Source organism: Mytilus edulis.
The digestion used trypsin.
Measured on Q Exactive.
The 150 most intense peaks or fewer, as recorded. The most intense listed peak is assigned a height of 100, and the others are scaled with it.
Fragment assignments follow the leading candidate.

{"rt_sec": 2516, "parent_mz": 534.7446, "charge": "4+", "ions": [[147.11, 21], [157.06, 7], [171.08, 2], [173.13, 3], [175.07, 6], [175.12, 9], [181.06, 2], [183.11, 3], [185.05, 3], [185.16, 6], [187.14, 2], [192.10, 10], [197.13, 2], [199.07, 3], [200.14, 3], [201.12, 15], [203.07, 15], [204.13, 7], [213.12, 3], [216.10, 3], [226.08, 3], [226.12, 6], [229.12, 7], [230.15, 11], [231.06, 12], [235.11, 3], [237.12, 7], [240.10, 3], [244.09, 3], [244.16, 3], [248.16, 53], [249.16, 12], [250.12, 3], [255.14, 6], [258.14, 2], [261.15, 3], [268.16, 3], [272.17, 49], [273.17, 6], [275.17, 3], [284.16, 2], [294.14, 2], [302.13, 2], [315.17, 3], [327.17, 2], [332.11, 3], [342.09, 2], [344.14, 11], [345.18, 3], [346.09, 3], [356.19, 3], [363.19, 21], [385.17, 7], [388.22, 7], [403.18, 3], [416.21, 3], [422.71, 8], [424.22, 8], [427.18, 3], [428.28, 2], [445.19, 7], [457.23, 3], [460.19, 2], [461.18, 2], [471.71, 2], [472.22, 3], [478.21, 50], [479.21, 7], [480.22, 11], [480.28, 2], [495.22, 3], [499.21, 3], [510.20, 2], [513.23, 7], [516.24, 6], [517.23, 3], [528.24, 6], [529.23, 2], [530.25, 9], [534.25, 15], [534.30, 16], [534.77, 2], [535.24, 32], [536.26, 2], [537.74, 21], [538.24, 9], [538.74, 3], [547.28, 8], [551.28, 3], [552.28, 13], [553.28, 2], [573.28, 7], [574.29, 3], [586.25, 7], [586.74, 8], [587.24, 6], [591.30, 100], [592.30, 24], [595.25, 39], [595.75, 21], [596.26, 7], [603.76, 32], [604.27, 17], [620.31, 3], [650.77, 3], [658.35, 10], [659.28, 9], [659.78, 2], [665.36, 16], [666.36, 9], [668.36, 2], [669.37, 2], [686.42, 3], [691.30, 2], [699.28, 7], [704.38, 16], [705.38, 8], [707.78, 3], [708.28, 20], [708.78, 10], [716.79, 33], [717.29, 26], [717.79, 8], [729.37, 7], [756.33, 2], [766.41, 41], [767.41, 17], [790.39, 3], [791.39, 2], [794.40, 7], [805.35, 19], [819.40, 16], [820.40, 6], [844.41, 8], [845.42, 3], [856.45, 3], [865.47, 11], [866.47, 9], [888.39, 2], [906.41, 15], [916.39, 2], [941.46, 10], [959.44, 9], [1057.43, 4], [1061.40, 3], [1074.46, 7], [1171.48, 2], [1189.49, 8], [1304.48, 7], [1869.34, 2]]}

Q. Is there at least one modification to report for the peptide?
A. No modification to report.

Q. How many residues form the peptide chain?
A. It contains 19 residues.

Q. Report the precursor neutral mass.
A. Multiplying (m/z − 1.00728) by 4 gives a neutral mass of 2134.949 Da.

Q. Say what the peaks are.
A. 147.11 -> y1 | 248.16 -> y2 | 363.19 -> y3 | 478.21 -> y4 | 591.30 -> y5 | 704.38 -> y6 | 819.40 -> y7 | 315.17 -> b3 | 416.21 -> b4 | 530.25 -> b5 | 658.35 -> b6 | 844.41 -> b8 | 422.71 -> b8++ | 959.44 -> b9 | 480.22 -> b9++ | 1074.46 -> b10 | 537.74 -> b10++ | 1189.49 -> b11 | 595.25 -> b11++ | 659.28 -> b12++ | 716.79 -> b13++ | 230.15 -> y2-H2O | 345.18 -> y3-H2O | 461.18 -> y4-NH3 | 573.28 -> y5-H2O | 513.23 -> b5-NH3 | 356.19 -> b7-H2O++ | 471.71 -> b9-NH3++ | 1057.43 -> b10-NH3 | 529.23 -> b10-NH3++ | 1171.48 -> b11-H2O | 586.25 -> b11-H2O++ | 586.74 -> b11-NH3++ | 650.77 -> b12-NH3++ | 707.78 -> b13-H2O++ | 708.28 -> b13-NH3++ | 388.22 -> a4 | 200.14 -> KA internal | 201.12 -> DI-CO internal | 203.07 -> DD-CO internal | 216.10 -> TN internal | 229.12 -> DI internal | 231.06 -> DD internal | 244.09 -> DQ internal | 332.11 -> DDT internal | 344.14 -> IDD internal | 346.09 -> DDD internal | 445.19 -> IDDT internal | 457.23 -> DIID internal | 249.16 -> y2 13C | 479.21 -> y4 13C | 538.24 -> b10++ 13C | 538.74 -> b10++ 13C2 | 574.29 -> y5-H2O 13C | 587.24 -> b11-NH3++ 13C | 592.30 -> y5 13C | 595.75 -> b11++ 13C | 596.26 -> b11++ 13C2 | 659.78 -> b12++ 13C | 705.38 -> y6 13C | 708.78 -> b13-NH3++ 13C | 717.29 -> b13++ 13C | 717.79 -> b13++ 13C2 | 820.40 -> y7 13C | 845.42 -> b8 13C

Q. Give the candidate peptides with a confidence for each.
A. KGETNKADDDDQDIIDDTK
Chance of being right: 99%
Alternative assignments: -

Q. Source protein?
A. Thioredoxin-related transmembrane protein 1,Thioredoxin-related transmembrane protein 4 (MEDL_69172, A0A8S3VL69), residues 192 to 210.